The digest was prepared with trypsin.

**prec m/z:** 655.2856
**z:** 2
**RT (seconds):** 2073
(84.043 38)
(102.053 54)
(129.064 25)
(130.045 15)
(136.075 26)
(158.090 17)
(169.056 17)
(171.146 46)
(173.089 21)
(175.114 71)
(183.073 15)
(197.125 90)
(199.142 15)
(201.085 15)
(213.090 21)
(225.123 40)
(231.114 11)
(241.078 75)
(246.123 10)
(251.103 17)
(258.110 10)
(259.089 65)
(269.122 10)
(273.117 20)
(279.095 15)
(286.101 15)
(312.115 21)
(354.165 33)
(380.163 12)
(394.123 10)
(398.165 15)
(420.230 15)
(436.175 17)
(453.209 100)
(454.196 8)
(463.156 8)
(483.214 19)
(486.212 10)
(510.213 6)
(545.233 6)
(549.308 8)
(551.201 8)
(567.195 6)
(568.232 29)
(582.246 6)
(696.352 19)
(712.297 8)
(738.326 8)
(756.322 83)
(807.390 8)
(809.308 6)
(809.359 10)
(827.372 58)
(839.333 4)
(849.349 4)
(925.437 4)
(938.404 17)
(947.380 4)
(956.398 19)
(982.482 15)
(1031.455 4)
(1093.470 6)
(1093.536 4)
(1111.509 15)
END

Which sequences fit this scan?
(-17.03)-QIEEATSDYDR (confidence 99%)

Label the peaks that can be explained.
175.114 (y1), 453.209 (y3), 568.232 (y4), 756.322 (y6), 827.372 (y7), 956.398 (y8), 225.123 (b2), 354.165 (b3), 483.214 (b4), 158.090 (y1-NH3), 273.117 (y2-NH3), 436.175 (y3-NH3), 551.201 (y4-NH3), 738.326 (y6-H2O), 809.359 (y7-H2O), 938.404 (y8-H2O), 839.333 (b8-H2O), 84.043 (a1), 197.125 (a2), 173.089 (internal-AT), 183.073 (internal-EA-H2O), 201.085 (internal-EA), 241.078 (internal-EE-H2O), 251.103 (internal-DY-CO), 259.089 (internal-EE), 279.095 (internal-DY), 394.123 (internal-DYD), 102.053 (immonium E), 136.075 (immonium Y)